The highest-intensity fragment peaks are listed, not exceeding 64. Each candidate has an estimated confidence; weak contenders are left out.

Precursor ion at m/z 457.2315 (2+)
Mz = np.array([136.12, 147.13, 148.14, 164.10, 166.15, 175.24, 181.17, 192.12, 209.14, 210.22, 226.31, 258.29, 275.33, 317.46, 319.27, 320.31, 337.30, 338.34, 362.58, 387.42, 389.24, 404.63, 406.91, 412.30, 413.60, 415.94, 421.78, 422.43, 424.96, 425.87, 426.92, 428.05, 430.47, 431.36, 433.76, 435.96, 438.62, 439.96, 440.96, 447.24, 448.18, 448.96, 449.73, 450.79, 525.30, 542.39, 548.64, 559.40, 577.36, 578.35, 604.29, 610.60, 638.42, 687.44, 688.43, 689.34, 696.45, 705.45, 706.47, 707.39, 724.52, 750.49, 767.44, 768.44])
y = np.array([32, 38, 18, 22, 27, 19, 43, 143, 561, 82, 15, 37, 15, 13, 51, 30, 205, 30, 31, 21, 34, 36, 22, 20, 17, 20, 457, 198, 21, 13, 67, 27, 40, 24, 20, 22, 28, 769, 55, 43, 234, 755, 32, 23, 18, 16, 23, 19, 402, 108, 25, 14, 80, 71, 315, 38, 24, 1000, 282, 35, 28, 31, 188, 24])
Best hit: AHQGMLEK, 99%
Elemental formula: C38H64N12O12S
Theoretical neutral mass: 912.4487 Da
Precursor error: -0.3 ppm
Intensity explained: 61%
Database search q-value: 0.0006
Order taken from the database: G4-M5
Annotated peaks:
m/z 147.13: y1
m/z 181.17: a2
m/z 192.12: b2-NH3
m/z 209.14: b2
m/z 258.29: y2-H2O
m/z 319.27: b3-H2O
m/z 337.30: b3
m/z 389.24: y3
m/z 421.78: y7²⁺
m/z 448.18: parent-H2O²⁺
m/z 525.30: b5
m/z 559.40: y5-H2O
m/z 577.36: y5
m/z 578.35: y5+i
m/z 638.42: b6
m/z 687.44: y6-H2O
m/z 688.43: y6-NH3
m/z 689.34: y6-NH3+i
m/z 705.45: y6
m/z 706.47: y6+i
m/z 750.49: b7-NH3
m/z 767.44: b7
m/z 768.44: b7+i

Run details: The study's record names Bathymodiolus thermophilus and Bathymodiolus azoricus. The sample: material: gill tissue. Cleavage enzyme: trypsin. Expect fragment mass errors of up to 0.5 m/z.